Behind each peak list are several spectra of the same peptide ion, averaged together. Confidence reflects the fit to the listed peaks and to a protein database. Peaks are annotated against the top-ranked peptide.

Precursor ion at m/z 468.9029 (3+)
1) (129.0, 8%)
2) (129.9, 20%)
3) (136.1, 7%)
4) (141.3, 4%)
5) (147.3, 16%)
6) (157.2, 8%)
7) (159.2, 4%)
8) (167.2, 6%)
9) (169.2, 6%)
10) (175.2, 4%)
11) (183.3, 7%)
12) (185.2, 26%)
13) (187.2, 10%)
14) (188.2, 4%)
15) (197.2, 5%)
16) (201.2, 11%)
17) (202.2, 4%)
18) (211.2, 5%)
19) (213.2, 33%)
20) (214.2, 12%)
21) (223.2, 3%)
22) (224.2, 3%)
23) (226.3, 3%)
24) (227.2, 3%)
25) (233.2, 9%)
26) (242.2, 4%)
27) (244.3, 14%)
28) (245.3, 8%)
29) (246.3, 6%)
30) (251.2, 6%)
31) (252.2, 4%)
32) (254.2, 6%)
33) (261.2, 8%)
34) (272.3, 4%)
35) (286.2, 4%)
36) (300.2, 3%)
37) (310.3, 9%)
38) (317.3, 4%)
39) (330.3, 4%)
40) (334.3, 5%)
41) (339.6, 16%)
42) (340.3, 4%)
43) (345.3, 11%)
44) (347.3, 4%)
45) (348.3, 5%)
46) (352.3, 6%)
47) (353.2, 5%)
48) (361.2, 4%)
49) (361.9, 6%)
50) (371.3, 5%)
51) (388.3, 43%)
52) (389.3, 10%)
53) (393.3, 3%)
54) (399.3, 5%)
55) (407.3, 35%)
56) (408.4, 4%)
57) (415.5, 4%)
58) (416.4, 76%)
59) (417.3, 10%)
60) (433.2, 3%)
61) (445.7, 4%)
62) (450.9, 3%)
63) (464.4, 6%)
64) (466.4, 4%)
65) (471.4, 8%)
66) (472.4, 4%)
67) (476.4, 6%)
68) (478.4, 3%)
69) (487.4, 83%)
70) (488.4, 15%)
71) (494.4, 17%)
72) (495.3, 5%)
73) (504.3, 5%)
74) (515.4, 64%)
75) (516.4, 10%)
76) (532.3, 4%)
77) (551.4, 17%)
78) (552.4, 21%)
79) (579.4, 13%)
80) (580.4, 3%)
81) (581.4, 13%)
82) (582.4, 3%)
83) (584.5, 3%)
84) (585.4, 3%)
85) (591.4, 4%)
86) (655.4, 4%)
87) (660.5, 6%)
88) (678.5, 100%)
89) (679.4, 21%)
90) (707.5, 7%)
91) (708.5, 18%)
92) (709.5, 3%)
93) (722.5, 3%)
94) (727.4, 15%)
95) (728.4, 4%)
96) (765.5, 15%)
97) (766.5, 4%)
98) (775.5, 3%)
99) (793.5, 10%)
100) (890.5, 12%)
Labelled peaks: 147.3 y1, 310.3 y2, 407.3 y3, 494.4 y4, 581.4 y5, 678.5 y6, 339.6 y6²⁺, 793.5 y7, 890.5 y8, 345.3 b3, 416.4 b4, 515.4 b5, 727.4 b7, 476.4 y4-H2O, 197.2 b2-NH3, 399.3 b4-NH3, 317.3 a3, 487.4 a5, 388.3 a4 or y7-H2O²⁺, 136.1 imm(Y), 408.4 y3 isotope, 417.3 b4 isotope, 516.4 b5 isotope, 582.4 y5 isotope, 679.4 y6 isotope, 728.4 b7 isotope
Peptide call: RGMAVPDPSSPYK - 99%
PTMs: none
Elemental formula: C61H97N17O19S
Monoisotopic mass: 1403.6867 Da
Bonds covered: 10 of 12
Residues whose order the peaks leave open: R1-M3

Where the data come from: Material from Zea mays was analysed. Fragment ions were generated by HCD. The fragment scans are low resolution (about ±0.5 m/z).